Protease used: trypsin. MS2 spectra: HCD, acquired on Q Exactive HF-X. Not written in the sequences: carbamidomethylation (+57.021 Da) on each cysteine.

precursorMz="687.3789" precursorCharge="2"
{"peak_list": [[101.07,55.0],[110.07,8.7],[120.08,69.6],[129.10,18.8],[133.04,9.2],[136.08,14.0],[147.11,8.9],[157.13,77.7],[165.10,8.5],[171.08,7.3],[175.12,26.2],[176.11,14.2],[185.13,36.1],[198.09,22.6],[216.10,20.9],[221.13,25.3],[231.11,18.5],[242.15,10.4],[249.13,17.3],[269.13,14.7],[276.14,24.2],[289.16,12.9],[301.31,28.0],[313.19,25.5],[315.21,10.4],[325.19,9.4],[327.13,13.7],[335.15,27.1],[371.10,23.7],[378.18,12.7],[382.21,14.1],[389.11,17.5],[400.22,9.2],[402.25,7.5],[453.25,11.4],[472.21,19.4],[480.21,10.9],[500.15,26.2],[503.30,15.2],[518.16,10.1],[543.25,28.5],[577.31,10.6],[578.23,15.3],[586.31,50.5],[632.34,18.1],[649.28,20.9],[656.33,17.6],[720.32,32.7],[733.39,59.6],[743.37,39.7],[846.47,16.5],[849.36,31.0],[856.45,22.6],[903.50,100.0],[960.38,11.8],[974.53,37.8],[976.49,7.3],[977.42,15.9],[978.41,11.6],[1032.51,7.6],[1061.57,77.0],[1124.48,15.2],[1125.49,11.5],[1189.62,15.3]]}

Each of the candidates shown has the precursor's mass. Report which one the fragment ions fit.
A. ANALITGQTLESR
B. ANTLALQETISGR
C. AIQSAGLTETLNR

C, sequence AIQSAGLTETLNR. Number of matched b and y ions: 2 for A, 4 for B and 14 for C.

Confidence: 0.99
Fragment annotation: 101.07 is imm. Q; 157.13 is a2; 175.12 is y1; 185.13 is b2; 198.09 is internal QS-H2O; 216.10 is internal QS; 242.15 is internal IQ; 289.16 is y2; 313.19 is b3; 382.21 is b4-H2O; 400.22 is b4; 402.25 is y3; 453.25 is b5-H2O; 503.30 is y4; 586.31 is y11-H2O^2; 632.34 is y5; 733.39 is y6; 846.47 is y7; 903.50 is y8; 974.53 is y9; 1061.57 is y10; 1189.62 is y11